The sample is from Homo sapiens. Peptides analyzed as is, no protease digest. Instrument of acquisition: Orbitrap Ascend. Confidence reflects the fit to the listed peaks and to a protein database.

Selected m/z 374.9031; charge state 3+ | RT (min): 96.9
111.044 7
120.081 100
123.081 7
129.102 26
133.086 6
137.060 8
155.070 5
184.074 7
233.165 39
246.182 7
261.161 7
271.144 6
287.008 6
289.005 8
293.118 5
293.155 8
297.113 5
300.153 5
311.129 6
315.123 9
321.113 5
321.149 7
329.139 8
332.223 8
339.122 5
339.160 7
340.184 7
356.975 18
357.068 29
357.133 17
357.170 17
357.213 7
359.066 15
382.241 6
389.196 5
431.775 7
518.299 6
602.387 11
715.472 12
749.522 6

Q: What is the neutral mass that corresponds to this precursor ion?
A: 1121.687 Da, where the mass equals 3 times (m/z − 1.00728).

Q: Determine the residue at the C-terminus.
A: Valine, symbol V.

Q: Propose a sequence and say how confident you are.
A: FLFLKEVKV
Certainty: 99%

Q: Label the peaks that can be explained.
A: immonium F 120.08 | a2 233.17 | y2 246.18 | b2 261.16 | int. KEV 357.21 | y7++ 431.78 | int. FLKE 518.30 | y5 602.39 | y6 715.47

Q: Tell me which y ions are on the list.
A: y2, y5, y6 and y7.